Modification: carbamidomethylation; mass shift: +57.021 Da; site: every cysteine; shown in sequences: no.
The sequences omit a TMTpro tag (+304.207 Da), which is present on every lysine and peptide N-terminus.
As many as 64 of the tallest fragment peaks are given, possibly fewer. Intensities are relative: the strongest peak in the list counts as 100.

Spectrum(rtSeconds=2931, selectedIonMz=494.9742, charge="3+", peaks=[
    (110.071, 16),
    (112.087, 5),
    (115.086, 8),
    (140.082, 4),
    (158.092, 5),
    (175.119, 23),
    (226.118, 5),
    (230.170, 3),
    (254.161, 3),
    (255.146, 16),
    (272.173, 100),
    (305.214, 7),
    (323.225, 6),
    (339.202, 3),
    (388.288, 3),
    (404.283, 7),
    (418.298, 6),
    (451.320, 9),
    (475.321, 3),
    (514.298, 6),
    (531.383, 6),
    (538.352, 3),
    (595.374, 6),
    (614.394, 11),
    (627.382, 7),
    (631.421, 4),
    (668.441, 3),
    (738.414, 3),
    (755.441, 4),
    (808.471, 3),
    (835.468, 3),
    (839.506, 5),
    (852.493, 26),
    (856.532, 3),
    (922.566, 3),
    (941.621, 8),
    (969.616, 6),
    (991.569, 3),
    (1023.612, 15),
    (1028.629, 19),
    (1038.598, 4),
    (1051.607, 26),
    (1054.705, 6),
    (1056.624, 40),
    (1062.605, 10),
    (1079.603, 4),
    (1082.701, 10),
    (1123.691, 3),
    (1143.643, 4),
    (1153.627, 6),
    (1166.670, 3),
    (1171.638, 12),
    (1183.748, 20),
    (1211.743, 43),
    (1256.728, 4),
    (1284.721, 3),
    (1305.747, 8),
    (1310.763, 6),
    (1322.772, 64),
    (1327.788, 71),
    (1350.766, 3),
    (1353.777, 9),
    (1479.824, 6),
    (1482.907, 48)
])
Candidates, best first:
1. VARPQILEPR | 99%
PTMs: only the fixed ones
Formula: C60[13C]7H116N18[15N]2O17
Intensity explained: 50%
Bonds covered: 9 of 9
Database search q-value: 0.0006
Taxon: Rattus norvegicus
Order taken from the database: none
Annotation: {"y1": 175.12, "y2": 272.17, "y4": 514.30, "y5": 627.38, "y6": 755.44, "y7": 852.49, "b1": 404.28, "b2": 475.32, "b3": 631.42, "b5": 856.53, "b6": 969.62, "b7": 1082.70, "b8": 1211.74, "y1-17": 158.09, "y2-18": 254.16, "y2-17": 255.15, "y6-17": 738.41, "y7-17": 835.47, "y8-17": 991.57, "y9-17": 1062.61, "b3-17": 614.39, "b5-17": 839.51, "a6": 941.62, "a7": 1054.71, "a8": 1183.75, "p": 1482.91, "PQI internal": 339.20, "Imm-R-17": 112.09, "tag ion": 305.21}

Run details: The sample was taken from Rattus norvegicus. The sample: material: hippocampus; time: young adult (8 weeks old at start); tmt mix: ethanol gavage and water gavage rats; fraction: 6. The proteins had been digested by trypsin. Measurements were performed with Q Exactive HF as the instrument.